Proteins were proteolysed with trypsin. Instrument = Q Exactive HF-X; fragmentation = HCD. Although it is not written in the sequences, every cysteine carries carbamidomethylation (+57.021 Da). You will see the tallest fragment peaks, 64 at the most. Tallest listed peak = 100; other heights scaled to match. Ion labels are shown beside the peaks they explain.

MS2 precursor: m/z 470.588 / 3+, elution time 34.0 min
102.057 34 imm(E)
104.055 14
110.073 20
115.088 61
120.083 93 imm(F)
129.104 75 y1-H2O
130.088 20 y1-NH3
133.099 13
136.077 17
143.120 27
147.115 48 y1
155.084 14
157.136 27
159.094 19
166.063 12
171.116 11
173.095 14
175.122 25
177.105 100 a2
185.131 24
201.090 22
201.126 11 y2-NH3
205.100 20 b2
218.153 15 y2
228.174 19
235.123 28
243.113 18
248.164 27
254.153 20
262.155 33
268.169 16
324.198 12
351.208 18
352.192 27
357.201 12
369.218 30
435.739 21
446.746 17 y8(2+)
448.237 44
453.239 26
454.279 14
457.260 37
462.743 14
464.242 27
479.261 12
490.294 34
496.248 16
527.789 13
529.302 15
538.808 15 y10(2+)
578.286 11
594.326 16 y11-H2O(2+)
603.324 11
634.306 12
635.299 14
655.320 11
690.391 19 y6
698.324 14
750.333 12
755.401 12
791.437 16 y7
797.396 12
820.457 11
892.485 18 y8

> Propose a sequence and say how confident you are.
GFEALTTDKTQAK (firm)

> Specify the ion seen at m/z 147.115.
m/z: 147.115 | Ion: y1 | Description: the last residue (K), charge 1+